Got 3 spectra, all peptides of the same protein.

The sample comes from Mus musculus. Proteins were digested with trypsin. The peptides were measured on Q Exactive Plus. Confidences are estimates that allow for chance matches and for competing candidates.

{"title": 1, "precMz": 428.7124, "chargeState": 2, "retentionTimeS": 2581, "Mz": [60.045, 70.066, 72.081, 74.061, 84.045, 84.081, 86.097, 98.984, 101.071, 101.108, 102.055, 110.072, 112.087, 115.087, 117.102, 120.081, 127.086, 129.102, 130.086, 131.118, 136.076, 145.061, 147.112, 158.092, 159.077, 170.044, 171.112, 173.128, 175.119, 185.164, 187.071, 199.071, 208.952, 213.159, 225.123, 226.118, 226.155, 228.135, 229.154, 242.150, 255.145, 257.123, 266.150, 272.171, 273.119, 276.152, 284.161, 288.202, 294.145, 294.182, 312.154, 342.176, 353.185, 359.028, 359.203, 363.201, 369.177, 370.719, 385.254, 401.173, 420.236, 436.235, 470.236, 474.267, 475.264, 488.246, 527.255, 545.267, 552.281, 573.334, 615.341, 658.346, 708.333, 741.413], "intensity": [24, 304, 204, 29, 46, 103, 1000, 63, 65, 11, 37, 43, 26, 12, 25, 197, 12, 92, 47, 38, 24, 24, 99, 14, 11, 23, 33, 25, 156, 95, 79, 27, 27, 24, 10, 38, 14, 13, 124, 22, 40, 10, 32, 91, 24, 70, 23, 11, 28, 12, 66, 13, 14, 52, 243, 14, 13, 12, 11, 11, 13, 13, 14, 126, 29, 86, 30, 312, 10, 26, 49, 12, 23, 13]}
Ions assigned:
- imm S, 60.045
- imm P, 70.066
- a1, 84.045
- imm L/I, 86.097
- imm Q, 101.071
- imm E, 102.055
- imm R-NH3, 112.087
- y1-NH3, 158.092
- internal GE-CO, 159.077
- internal LG, 171.112
- y1, 175.119
- internal GE, 187.071
- b2, 199.071
- y2-NH3, 255.145
- y2, 272.171
- a3, 284.161
- b3-H2O, 294.145
- b3, 312.154
- y3-NH3, 342.176
- y3, 359.203
- b4, 369.177
- y4-H2O, 470.236
- y4, 488.246
- y5-H2O, 527.255
- y5, 545.267
- y6, 658.346
Likeliest peptide: (pyro)-QSLGESPR
Confidence: 99%

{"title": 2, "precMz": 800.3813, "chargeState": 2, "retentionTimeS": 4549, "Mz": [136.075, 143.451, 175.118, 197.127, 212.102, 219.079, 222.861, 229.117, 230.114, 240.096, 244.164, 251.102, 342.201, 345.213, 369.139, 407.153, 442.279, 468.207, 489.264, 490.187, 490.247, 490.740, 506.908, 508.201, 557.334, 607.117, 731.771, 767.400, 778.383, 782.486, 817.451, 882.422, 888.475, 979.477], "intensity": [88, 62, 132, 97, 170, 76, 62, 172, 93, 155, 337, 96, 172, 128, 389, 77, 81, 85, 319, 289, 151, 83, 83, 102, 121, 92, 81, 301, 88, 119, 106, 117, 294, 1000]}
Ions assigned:
- imm Y, 136.075
- y1, 175.118
- internal QT-H2O, 212.102
- internal QT, 230.114
- a2, 251.102
- b3, 407.153
- y4, 442.279
- b4-H2O, 490.187
- y9++, 490.247
- b4, 508.201
- y7, 767.400
- y8, 882.422
- y9, 979.477
Likeliest peptide: DYQTLPDGHMPAVR
Confidence: 99%

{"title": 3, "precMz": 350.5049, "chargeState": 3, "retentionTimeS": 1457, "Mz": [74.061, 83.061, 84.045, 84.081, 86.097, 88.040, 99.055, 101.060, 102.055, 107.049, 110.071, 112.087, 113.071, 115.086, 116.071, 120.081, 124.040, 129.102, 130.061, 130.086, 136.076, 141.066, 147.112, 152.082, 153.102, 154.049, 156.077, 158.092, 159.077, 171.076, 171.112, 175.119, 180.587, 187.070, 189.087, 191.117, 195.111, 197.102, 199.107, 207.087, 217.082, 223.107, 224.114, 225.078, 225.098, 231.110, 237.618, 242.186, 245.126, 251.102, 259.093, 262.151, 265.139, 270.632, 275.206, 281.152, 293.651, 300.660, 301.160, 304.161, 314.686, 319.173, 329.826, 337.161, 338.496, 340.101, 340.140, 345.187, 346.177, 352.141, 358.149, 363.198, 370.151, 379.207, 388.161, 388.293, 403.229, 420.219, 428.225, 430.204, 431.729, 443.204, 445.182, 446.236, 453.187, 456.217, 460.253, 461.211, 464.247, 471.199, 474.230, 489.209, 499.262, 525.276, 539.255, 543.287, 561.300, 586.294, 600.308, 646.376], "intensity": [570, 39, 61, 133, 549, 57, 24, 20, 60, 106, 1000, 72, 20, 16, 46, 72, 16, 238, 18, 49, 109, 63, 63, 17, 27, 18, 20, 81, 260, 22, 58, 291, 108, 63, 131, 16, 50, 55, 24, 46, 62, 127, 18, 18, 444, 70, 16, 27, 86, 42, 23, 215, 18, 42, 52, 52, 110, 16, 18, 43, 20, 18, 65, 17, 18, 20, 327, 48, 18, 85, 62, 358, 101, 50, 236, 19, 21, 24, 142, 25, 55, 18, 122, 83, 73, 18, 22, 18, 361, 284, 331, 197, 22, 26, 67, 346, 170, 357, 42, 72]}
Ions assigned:
- imm T, 74.061
- imm H, 110.071
- imm R-NH3, 112.087
- imm Y, 136.076
- y1-NH3, 158.092
- internal TS-H2O, 171.076
- internal TP-CO, 171.112
- y1, 175.119
- internal TS, 189.087
- a2, 197.102
- internal TP, 199.107
- b2-H2O, 207.087
- internal SY-CO, 223.107
- y4-NH3++, 224.114
- b2, 225.098
- y2-NH3, 245.126
- internal SY, 251.102
- y2, 262.151
- y5++, 281.152
- y3-H2O, 345.187
- y3, 363.198
- b3-H2O, 370.151
- b3, 388.161
- y4-H2O, 446.236
- a4, 461.211
- y4, 464.247
- b4-H2O, 471.199
- b4, 489.209
- y5-H2O, 543.287
- y5, 561.300
Likeliest peptide: HSYTPTTSR
Confidence: 99%

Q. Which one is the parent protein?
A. Actin-binding LIM protein 1 (Ablim1, Q8K4G5).

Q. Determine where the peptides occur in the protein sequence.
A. QSLGESPR (465-472), HSYTPTTSR (508-516), DYQTLPDGHMPAVR (770-783).

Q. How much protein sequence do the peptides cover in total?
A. 31 of 861 residues (4%).